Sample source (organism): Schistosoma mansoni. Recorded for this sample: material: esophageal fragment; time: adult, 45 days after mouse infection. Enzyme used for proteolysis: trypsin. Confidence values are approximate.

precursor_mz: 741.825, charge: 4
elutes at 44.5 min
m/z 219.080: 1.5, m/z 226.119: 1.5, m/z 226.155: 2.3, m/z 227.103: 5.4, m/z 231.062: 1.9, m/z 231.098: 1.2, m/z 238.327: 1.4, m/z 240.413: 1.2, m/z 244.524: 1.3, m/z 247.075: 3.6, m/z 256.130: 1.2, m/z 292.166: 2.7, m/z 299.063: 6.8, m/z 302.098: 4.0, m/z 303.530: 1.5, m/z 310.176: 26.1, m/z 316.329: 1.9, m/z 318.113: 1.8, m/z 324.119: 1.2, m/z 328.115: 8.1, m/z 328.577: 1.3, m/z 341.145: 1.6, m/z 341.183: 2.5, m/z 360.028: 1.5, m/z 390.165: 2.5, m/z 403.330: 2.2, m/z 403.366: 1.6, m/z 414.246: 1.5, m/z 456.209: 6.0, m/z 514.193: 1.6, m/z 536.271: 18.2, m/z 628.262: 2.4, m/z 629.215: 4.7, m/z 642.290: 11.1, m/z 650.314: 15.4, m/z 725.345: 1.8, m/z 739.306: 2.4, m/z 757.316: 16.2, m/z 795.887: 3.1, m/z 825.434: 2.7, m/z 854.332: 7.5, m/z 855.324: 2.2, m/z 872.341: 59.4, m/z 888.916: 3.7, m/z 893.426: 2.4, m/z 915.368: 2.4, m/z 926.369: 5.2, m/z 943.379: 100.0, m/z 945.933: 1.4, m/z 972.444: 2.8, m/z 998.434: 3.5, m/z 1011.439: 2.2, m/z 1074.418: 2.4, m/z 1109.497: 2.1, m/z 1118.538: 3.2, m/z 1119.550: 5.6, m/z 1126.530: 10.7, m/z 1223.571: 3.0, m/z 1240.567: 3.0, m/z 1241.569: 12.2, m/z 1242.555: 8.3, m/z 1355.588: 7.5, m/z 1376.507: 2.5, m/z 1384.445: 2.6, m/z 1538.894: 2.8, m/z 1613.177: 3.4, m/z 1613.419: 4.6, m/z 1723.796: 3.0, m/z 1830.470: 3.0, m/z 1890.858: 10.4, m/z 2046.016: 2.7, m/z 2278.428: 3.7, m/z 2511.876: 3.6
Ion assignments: 310.176 -> y2 +YK; 536.271 -> y4 +PE; 650.314 -> y5 +N; 1118.538 -> y9; 1890.858 -> y15; 945.933 -> y15 2+; 226.155 -> b2 +KP; 341.183 -> b3 +D; 456.209 -> b4 +D; 642.290 -> b5 +W; 757.316 -> b6 +D; 872.341 -> b7 +D; 943.379 -> b8 +A; 1074.418 -> b9 +M; 292.166 -> y2-H2O; 739.306 -> b6-H2O; 854.332 -> b7-H2O; 219.080 -> int. MD-CO; 226.119 -> int. PQ; 227.103 -> int. PE; 231.062 -> int. DD; 247.075 -> int. MD; 302.098 -> int. DDA; 318.113 -> int. DAM; 328.115 -> int. PDD; 341.145 -> int. NPE; 390.165 -> int. PEY; 514.193 -> int. PDDW; 629.215 -> int. PDDWD
Interpretation: KPDDWDDAMDGEWERPQKDNPEYK
Match confidence: 0.99
Competing matches: none
PTMs: none; Elemental formula: C128H182N34O46S; Calculated mass: 2963.2668 Da; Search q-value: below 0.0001; Neutral mass: 2963.271 Da